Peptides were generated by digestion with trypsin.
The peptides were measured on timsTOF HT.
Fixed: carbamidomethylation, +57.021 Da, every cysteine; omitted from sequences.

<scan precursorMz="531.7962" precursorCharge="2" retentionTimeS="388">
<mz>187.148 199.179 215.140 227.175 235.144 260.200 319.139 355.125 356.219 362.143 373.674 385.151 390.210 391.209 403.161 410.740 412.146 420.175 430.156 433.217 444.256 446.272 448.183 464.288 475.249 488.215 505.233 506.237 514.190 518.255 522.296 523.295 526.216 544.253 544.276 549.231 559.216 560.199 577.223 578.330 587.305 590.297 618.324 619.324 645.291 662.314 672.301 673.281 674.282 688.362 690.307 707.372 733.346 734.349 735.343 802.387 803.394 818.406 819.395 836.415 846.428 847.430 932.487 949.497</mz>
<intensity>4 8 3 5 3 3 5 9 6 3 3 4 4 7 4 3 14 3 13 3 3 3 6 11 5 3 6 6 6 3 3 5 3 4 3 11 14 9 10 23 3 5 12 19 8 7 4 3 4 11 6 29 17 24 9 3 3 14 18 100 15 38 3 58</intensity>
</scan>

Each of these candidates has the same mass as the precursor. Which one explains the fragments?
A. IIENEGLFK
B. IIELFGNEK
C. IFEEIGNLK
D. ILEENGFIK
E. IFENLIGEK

ILEENGFIK, choice D.

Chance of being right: 99%
Fragment annotation: 199.18 (a2+), 227.18 (b2+), 260.20 (y2+), 319.14 (int NGF), 356.22 (b3+), 430.16 (int EENG), 448.18 (int ENGF), 464.29 (y4+), 475.25 (y8++), 578.33 (y5+), 707.37 (y6+), 803.39 (b7+), 818.41 (y7-H2O+), 819.40 (y7-NH3+), 836.42 (y7+), 949.50 (y8+)